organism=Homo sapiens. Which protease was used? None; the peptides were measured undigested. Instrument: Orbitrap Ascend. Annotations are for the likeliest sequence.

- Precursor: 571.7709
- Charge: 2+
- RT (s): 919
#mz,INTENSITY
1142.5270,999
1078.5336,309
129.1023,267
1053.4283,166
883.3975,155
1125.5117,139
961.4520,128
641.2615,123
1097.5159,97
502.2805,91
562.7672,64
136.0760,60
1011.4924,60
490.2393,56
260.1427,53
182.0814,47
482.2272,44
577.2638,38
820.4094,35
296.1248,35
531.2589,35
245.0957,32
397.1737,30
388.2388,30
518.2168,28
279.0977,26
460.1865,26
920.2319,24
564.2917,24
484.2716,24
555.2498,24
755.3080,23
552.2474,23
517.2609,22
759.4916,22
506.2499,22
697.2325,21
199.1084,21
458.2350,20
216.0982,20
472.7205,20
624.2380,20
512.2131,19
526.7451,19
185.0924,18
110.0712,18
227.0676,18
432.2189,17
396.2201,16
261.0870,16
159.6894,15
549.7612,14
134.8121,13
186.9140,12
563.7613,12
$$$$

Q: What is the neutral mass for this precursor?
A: The m/z less the proton mass (1.00728), all multiplied by 2, is 1141.527 Da.

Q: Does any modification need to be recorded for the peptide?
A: Yes. Present: oxidation on M6.

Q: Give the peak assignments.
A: 182.0814 (y(1) +Y) | 296.1248 (y(2) +N) | 397.1737 (y(3) +T) | 641.2615 (y(5) +PM(ox)) | 755.3080 (y(6) +N) | 883.3975 (y(7) +K) | 1011.4924 (y(8) +K) | 506.2499 (y(8)^2) | 260.1427 (b(2) +MK) | 388.2388 (b(3) +K) | 502.2805 (b(4) +N) | 961.4520 (b(8)) | 279.0977 (y(2)-17) | 577.2638 (y(5)-64) | 624.2380 (y(5)-17) | 484.2716 (b(4)-18) | 472.7205 (b(8)-17^2) | 562.7672 (precursor-18^2) | 1142.5270 (precursor) | 460.1865 (int(NPM(ox)T)) | 136.0760 (Y immonium)

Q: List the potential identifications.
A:
1) MKKNPM(ox)TNY - 99%